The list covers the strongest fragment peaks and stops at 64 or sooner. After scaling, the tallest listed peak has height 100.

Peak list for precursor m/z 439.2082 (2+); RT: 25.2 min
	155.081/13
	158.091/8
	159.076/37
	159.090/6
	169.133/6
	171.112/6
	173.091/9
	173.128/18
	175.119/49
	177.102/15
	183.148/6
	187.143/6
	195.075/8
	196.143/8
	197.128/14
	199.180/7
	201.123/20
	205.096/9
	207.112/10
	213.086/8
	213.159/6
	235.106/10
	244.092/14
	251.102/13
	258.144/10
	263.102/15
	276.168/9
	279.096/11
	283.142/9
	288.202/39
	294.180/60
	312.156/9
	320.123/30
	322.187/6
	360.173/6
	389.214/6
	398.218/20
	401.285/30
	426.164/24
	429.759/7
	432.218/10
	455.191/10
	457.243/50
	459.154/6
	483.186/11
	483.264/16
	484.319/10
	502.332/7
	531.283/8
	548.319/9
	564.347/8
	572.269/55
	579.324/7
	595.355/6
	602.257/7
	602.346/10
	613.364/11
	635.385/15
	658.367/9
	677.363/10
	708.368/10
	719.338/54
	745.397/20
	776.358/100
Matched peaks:
159.076 b2
276.168 y2-18
294.180 y2
320.123 internal GFD
360.173 y5^2
426.164 internal FDY
457.243 y3
483.186 internal GFDY
572.269 y4
719.338 y5
776.358 y6
Call: TGFDYFK
Certainty: 99%
PTMs: none
Molecular formula: C43H56N8O12
Monoisotopic mass: 876.4018 Da
Intensity explained: 41%
Protein match: Carbonic anhydrase (A4D0J8)
Protein positions: 40-46
Stretches of unproven order: F6-K7

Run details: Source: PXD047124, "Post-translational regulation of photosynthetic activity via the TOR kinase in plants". The biological material was derived from Nicotiana benthamiana. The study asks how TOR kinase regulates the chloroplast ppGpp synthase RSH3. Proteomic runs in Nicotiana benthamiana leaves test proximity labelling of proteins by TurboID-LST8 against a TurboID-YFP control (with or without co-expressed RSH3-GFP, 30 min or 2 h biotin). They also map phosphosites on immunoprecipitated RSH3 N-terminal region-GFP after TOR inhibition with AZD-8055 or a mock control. Recorded for this sample: material: leaf; treatment: biotin labelling; extract: streptavidin enrichment of biotinylated proteins. The digest was prepared with trypsin. Acquisition details: instrument Q Exactive, fragmentation HCD.